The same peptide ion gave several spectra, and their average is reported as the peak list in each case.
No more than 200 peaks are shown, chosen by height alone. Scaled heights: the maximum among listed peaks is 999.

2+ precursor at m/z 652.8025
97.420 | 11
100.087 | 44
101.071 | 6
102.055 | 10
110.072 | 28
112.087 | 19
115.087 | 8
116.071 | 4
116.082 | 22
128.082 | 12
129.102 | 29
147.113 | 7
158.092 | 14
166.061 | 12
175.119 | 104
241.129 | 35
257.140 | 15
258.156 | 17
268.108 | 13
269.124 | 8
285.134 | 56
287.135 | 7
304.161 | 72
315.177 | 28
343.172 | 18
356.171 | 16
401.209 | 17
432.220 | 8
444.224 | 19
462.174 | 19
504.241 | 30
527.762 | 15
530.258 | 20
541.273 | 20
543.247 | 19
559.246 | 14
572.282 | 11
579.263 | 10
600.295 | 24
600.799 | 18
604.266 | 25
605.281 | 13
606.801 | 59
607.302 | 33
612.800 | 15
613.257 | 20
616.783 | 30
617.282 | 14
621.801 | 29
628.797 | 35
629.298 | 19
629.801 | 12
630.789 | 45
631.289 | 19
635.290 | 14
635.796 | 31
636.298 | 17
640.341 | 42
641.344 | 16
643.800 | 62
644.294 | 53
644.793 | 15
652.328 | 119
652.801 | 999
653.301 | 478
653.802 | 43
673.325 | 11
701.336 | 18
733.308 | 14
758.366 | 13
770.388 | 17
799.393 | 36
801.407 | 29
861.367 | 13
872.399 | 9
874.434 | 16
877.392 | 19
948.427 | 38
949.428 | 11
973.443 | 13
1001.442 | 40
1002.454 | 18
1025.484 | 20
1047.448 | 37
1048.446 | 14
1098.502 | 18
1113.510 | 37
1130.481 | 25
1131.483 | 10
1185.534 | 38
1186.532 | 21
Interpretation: TRWQEGNEER, near certain, 99%
Chemical formula: C53H81N19O20
Share of listed intensity explained: 62%
Backbone bonds with an ion: 7 of 9
Species: Escherichia coli
Annotation: y1 (175.119); y2 (304.161); y5 (604.266); y6 (733.308); y7 (861.367); y8 (1047.448); b2 (258.156); b5 (701.336); b7 (872.399); b8 (1001.442); b9 (1130.481); y1-NH3 (158.092); y2-NH3 (287.135); y9-H2O (1185.534); b2-NH3 (241.129); a8 (973.443); parent-H2O++ (643.800); parent++ (652.801); int. RWQE (600.295); Q immonium (101.071); E immonium (102.055); R-NH3 immonium (112.087); parent-H2O++ M+1 (644.294); parent-H2O++ M+2 (644.793); parent++ M+1 (653.301); parent++ M+2 (653.802); b8 M+1 (1002.454); y8 M+1 (1048.446); b9 M+1 (1131.483); y9-H2O M+1 (1186.532)

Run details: Origin (species): Escherichia coli. Fragmentation was carried out by HCD.